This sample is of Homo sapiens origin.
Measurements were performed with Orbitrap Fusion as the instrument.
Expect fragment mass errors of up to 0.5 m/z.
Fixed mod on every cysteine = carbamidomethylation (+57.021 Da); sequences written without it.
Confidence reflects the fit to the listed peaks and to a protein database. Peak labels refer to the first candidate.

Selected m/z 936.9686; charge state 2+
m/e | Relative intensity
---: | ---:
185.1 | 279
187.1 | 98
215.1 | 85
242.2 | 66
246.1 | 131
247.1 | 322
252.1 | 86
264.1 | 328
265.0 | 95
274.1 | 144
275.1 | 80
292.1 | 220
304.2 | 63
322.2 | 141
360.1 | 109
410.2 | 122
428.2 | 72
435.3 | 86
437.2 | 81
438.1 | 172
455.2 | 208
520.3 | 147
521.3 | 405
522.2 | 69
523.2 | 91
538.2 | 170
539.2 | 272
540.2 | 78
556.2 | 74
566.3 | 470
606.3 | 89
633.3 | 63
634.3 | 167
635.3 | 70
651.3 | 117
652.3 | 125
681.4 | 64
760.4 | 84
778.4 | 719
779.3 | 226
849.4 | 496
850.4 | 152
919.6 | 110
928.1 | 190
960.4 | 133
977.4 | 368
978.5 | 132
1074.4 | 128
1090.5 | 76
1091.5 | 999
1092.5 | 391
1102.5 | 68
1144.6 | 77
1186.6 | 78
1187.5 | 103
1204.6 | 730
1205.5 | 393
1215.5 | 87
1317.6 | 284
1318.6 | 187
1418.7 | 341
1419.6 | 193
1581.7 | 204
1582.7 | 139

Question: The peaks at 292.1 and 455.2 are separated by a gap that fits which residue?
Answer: Delta = 163.1; match: tyrosine (Y) (residue mass 163.1).

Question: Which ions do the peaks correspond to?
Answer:
mz,ion
185.1,y1
264.1,a2
274.1,b2-H2O
292.1,b2
304.2,y2-H2O
322.2,y2
435.3,y3
437.2,b3-H2O
438.1,b3-NH3
455.2,b3
538.2,b4-H2O
539.2,b4-NH3
540.2,b4-NH3 M+1
556.2,b4
566.3,y4
651.3,b5-H2O
652.3,b5-NH3
681.4,y5
760.4,y6-H2O
778.4,y6
779.3,y6 M+1
849.4,y7
850.4,y7 M+1
928.1,parent-H2O++
960.4,y8-NH3
977.4,y8
978.5,y8 M+1
1074.4,y9-NH3
1091.5,y9
1092.5,y9 M+1
1186.6,y10-H2O
1187.5,y10-NH3
1204.6,y10
1205.5,y10 M+1
1317.6,y11
1318.6,y11 M+1
1418.7,y12
1419.6,y12 M+1
1581.7,y13
1582.7,y13 M+1

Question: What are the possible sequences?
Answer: QYYTLLNQAPDMLHR[Label:13C(6)15N(4)] (high)

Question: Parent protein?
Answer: Ras GTPase-activating protein-binding protein 1 (G3BP1, Q13283), residues 18 to 32.

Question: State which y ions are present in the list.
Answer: y1, y2, y3, y4, y5, y6, y7, y8, y9, y10, y11, y12 and y13.

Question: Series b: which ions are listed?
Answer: b2, b3 and b4.